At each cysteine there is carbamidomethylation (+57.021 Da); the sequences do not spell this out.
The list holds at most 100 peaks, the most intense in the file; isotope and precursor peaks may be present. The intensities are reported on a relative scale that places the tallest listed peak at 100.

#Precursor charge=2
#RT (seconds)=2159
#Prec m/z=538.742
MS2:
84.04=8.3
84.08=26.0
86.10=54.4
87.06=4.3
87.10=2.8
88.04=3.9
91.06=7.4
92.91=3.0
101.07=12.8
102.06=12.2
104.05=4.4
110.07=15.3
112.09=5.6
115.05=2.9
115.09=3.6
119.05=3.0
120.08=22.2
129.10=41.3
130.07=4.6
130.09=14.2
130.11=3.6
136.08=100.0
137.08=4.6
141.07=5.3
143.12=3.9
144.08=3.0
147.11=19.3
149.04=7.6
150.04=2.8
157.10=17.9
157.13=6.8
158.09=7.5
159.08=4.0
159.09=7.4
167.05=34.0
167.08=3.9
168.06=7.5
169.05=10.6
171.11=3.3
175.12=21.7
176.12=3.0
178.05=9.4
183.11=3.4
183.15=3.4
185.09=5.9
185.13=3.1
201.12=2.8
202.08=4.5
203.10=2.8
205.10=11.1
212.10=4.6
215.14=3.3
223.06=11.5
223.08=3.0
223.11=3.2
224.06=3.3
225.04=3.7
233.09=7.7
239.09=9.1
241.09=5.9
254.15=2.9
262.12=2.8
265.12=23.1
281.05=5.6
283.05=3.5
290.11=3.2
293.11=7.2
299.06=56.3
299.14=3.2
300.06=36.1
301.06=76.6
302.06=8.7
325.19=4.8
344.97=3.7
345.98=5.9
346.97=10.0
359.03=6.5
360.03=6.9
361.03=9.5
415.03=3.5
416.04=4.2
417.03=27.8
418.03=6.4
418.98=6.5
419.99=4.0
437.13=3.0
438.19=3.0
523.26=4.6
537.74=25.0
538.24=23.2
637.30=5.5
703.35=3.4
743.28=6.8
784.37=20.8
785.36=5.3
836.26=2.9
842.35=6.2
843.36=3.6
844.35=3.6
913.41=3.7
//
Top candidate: YEFNNAYR, secure, 99%
PTMs: none | Matched intensity: 24% | Bond coverage: 5 of 7 | Protein's organism: Nitrospira moscoviensis | Observed mass: 1075.469 Da | Order not shown by the fragments: N5-Y7
Assigned peaks: 84.04 [imm. E-H2O]; 87.06 [imm. N]; 102.06 [imm. E]; 112.09 [imm. R-NH3]; 120.08 [imm. F]; 136.08 [imm. Y]; 137.08 [imm. Y iso1]; 158.09 [y1-NH3]; 175.12 [y1]; 176.12 [y1 iso1]; 265.12 [a2]; 293.11 [b2]; 523.26 [y4]; 637.30 [y5]; 784.37 [y6]; 913.41 [y7]

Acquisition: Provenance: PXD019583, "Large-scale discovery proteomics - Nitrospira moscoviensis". The sample was prepared from Nitrospira moscoviensis. Experimental condition: run type: fraction series; strain: M-1; genome: NZ_CP011801.1; material: cells; medium: NOB mineral salts medium with nitrite; setting: membrane bioreactor, steady state; extract: soluble protein fraction, high pH reversed-phase fractionated; fraction: high pH fraction 3. The digesting enzyme was trypsin. MS/MS acquired on Q Exactive.